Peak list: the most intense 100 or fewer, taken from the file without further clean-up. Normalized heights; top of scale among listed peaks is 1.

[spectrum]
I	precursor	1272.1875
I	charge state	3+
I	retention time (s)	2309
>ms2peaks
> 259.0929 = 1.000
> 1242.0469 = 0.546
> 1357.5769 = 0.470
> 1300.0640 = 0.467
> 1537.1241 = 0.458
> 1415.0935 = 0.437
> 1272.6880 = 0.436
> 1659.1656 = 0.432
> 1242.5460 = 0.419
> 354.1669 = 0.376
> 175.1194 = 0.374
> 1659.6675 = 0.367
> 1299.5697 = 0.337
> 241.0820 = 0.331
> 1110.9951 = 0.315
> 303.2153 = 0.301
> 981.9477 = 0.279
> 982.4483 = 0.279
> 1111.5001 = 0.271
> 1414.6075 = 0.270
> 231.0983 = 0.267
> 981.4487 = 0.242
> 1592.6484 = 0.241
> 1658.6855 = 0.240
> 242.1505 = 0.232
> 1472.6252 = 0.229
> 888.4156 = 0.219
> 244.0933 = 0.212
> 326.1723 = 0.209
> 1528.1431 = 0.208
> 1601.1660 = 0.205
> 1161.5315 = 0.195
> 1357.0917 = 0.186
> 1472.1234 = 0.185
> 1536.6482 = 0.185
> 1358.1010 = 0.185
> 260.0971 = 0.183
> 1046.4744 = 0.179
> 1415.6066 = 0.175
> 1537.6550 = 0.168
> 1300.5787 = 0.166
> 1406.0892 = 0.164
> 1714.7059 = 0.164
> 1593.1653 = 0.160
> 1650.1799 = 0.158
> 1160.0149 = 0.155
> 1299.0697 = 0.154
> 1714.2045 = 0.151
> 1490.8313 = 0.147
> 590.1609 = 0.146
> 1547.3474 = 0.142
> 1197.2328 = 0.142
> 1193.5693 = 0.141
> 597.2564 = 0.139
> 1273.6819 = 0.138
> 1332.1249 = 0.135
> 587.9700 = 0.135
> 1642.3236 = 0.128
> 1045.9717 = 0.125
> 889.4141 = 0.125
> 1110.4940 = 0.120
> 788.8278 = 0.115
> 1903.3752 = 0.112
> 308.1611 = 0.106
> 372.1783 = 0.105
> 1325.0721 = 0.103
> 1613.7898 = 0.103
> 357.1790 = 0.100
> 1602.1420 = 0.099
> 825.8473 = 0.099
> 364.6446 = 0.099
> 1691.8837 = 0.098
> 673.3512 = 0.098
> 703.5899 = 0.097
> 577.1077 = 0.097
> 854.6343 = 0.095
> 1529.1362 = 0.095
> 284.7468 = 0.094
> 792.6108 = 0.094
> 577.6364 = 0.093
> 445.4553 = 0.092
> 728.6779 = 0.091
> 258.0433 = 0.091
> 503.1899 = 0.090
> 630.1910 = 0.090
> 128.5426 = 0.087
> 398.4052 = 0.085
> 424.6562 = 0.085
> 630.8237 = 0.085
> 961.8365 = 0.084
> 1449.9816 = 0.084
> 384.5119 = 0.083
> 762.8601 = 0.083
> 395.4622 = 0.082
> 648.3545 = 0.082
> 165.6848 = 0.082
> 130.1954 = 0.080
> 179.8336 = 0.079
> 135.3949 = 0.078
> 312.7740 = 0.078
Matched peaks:
y1 +R 175.1194
y2 +K 303.2153
y15++ 888.4156
y17++ +GE 981.4487
y18++ +E 1045.9717
y19++ +E 1110.4940
y20++ +V 1160.0149
y22++ +DY 1299.0697
b2 +EE 259.0929
b3 +I 372.1783
b2-H2O 241.0820
b3-H2O 354.1669
b5-H2O 597.2564
a2 231.0983
int EGG 244.0933
int IQD 357.1790
b2 iso1 260.0971
y17++ iso1 981.9477
y17++ iso2 982.4483
y18++ iso1 1046.4744
y19++ iso1 1110.9951
y19++ iso2 1111.5001
y22++ iso1 1299.5697
y22++ iso2 1300.0640
Possible sequences:
1. EEIQDEEDDDDYVEEGEEEEEEEEGGLRGEKR, probability 0.90
Precursor mass error: +3.9 ppm
Matched intensity: 34%
Species: Homo sapiens
Observed mass: 3813.541 Da
Stretches of unproven order: Q4-D10, D11-Y12, G16-E17, E18-E30

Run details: The sample material stems from Homo sapiens. The sample: clinical group: histologically normal; time: fetal; material: heart; extract: basic reversed-phase peptide fractionation; method: basic reversed-phase fractionation, LTQ Orbitrap Elite; fraction: 20. Digestion of the proteins employed trypsin. Dissociation method: HCD.